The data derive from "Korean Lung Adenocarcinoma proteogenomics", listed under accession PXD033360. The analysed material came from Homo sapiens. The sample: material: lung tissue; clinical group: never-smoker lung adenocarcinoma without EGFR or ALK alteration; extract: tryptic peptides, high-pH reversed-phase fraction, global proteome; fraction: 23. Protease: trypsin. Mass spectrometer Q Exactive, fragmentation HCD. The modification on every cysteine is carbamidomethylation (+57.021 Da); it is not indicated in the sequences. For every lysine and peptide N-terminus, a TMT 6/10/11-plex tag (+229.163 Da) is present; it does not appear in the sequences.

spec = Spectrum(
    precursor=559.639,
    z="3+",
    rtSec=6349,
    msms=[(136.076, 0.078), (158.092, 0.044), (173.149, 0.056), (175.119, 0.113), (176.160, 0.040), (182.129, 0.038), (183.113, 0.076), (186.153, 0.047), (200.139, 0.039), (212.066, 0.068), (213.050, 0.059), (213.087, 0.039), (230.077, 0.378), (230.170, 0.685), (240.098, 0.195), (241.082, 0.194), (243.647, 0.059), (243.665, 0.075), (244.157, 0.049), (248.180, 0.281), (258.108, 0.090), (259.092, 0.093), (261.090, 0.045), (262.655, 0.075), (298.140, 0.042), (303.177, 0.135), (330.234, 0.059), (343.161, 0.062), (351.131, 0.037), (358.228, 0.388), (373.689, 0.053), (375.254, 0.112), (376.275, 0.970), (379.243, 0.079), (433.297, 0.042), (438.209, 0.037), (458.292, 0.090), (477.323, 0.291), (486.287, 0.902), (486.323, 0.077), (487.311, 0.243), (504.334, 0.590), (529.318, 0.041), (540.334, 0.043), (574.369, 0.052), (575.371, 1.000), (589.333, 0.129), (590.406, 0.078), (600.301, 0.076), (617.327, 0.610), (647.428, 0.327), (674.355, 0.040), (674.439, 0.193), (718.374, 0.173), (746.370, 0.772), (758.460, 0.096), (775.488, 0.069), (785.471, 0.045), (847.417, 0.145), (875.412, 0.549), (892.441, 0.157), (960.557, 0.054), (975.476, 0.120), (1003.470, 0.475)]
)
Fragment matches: 376.28 is y1 +K | 504.33 is y2 +Q | 575.37 is y3 +A | 674.44 is y4 +V | 358.23 is b1 +Q | 486.29 is b2 +Q | 617.33 is b3 +M | 746.37 is b4 +E | 875.41 is b5 +E | 1003.47 is b6 +Q | 486.32 is y2-H2O | 487.31 is y2-NH3 | 244.16 is y2-NH3++ | 785.47 is y5-NH3 | 600.30 is b3-NH3 | 330.23 is a1 | 458.29 is a2 | 589.33 is a3 | 718.37 is a4 | 847.42 is a5 | 975.48 is a6 | 240.10 is internal-EQ-H2O | 241.08 is internal-EE-H2O | 258.11 is internal-EQ | 259.09 is internal-EE | 261.09 is internal-ME | 230.17 is tag ion
Proposed sequence: QQMEEQVAQK (confidence 0.99)
Mods: only the fixed ones
Bond coverage: 9 of 9
Protein: Switch-associated protein 70 (SWAP70, Q9UH65)
Residues: 399-408
Organism: Homo sapiens
Observed mass: 1675.895 Da
Residues whose order the peaks leave open: none